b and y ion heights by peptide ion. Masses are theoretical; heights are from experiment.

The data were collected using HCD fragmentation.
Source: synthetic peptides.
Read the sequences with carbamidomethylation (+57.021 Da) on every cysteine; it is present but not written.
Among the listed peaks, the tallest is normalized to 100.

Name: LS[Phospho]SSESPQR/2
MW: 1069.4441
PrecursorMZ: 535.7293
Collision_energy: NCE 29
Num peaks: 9
175.119 15 y1
281.090 30 b2
303.178 5 y2
352.172 8 y6(2+)
400.230 80 y3
616.305 67 y5
703.337 79 y6
790.369 100 y7
957.367 41 y8

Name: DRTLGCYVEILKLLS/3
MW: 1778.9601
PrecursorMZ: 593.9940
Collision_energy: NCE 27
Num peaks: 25
106.050 36 y1
219.134 18 y2
343.744 5 y6(2+)
352.163 15 b6(2+)
433.695 28 b7(2+)
460.313 29 y4
483.229 21 b8(2+)
486.267 9 b4
543.289 7 b5
547.750 24 b9(2+)
573.397 41 y5
604.292 13 b10(2+)
660.834 7 b11(2+)
686.481 25 y6
703.319 62 b6
724.882 15 b12(2+)
781.424 100 b13(2+)
815.524 69 y7
837.966 20 b14(2+)
866.383 95 b7
914.592 8 y8
965.451 23 b8
1094.494 28 b9
1207.578 8 b10
1320.662 12 b11

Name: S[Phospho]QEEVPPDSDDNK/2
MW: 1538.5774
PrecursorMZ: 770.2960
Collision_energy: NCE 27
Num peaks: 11
296.064 3 b2
425.107 4 b3
444.191 2 y8(2+)
554.149 16 b4
578.242 2 y5
653.218 5 b5
790.321 5 y7
887.374 100 y8
986.443 7 y9
1115.485 5 y10
1244.528 2 y11

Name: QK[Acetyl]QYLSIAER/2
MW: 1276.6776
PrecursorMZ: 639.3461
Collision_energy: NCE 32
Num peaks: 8
175.119 31 y1
299.171 29 b2
375.199 25 y3
488.283 8 y4
575.315 82 y5
688.399 64 y6
851.462 79 y7
979.521 100 y8

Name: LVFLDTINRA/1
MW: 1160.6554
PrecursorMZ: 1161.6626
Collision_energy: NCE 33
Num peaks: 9
213.160 12 b2
246.156 5 y2
360.228 19 b3
574.331 100 y5
588.339 5 b5
689.387 12 b6
802.442 6 y7
949.510 4 y8
1072.615 9 b9

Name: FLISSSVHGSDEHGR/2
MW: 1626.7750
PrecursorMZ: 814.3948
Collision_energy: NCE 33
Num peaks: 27
175.119 13 y1
232.140 13 y2
261.160 76 b2
369.199 25 y3
374.244 12 b3
447.694 23 y8(2+)
461.276 11 b4
497.228 5 y9(2+)
498.242 35 y4
540.745 9 y10(2+)
548.308 3 b5
584.260 18 y11(2+)
613.269 5 y5
627.777 36 y12(2+)
684.319 48 y13(2+)
700.301 14 y6
740.861 14 y14(2+)
757.322 81 y7
871.467 10 b8
894.381 100 y8
993.450 20 y9
1080.482 25 y10
1130.548 7 b11
1167.514 29 y11
1254.546 61 y12
1259.590 4 b12
1367.630 21 y13

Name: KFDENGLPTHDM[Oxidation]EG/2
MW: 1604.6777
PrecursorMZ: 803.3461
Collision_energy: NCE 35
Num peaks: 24
205.082 5 y2
276.171 35 b2
352.117 24 y3
391.198 43 b3
467.144 11 y4
520.240 19 b4
570.278 5 b10(2+)
604.203 70 y5
627.791 54 b11(2+)
634.283 11 b5
691.305 11 b6
701.309 8 b12(2+)
705.251 14 y6
739.299 38 y13(2+)
765.830 3 b13(2+)
802.304 100 y7
804.389 57 b7
901.441 3 b8
915.388 5 y8
972.409 8 y9
1002.489 11 b9
1086.452 5 y10
1139.548 8 b10
1330.522 3 y12

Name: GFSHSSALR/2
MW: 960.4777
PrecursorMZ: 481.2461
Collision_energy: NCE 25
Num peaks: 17
175.119 12 y1
205.097 17 b2
288.203 2 y2
292.129 5 b3
335.685 55 y6(2+)
359.240 5 y3
379.201 100 y7(2+)
429.188 12 b4
446.272 21 y4
452.735 12 y8(2+)
516.220 9 b5
533.304 70 y5
603.252 1 b6
670.363 24 y6
674.289 3 b7
757.395 34 y7
787.373 5 b8

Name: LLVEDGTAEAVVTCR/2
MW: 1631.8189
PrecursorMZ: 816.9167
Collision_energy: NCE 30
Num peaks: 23
175.119 7 y1
227.175 100 b2
326.244 20 b3
335.150 6 y2
436.197 37 y3
455.286 6 b4
535.266 41 y4
570.313 6 b5
634.334 24 y5
654.298 1 y12(2+)
703.833 5 y13(2+)
705.371 41 y6
799.420 6 b8
834.414 46 y7
905.451 48 y8
928.462 2 b9
999.499 4 b10
1006.499 22 y9
1063.520 59 y10
1098.568 2 b11
1178.547 62 y11
1307.590 64 y12
1406.658 33 y13

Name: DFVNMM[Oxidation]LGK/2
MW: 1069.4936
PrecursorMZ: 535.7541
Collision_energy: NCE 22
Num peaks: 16
147.113 4 y1
204.134 12 y2
263.103 95 b2
317.218 7 y3
362.171 23 b3
404.706 22 y7(2+)
464.254 10 y4
476.214 5 b4
478.241 6 y8(2+)
595.294 19 y5
607.254 3 b5
709.337 100 y6
754.290 3 b6
808.406 90 y7
867.374 4 b7
924.395 1 b8

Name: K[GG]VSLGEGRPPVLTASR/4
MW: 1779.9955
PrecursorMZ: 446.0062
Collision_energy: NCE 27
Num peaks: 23
175.119 9 y1
217.622 10 y4(2+)
262.151 13 y2
274.164 5 y5(2+)
314.510 9 b8(3+)
333.188 36 y3
342.214 15 b2
429.246 31 b3
434.236 81 y4
471.262 25 b8(2+)
519.788 19 b9(2+)
527.312 36 y10(2+)
542.330 7 b4
547.320 35 y5
568.315 5 b10(2+)
591.833 19 y11(2+)
599.351 9 b5
617.849 61 b11(2+)
620.344 100 y12(2+)
674.391 15 b12(2+)
676.886 10 y13(2+)
720.402 11 y14(2+)
840.494 6 y8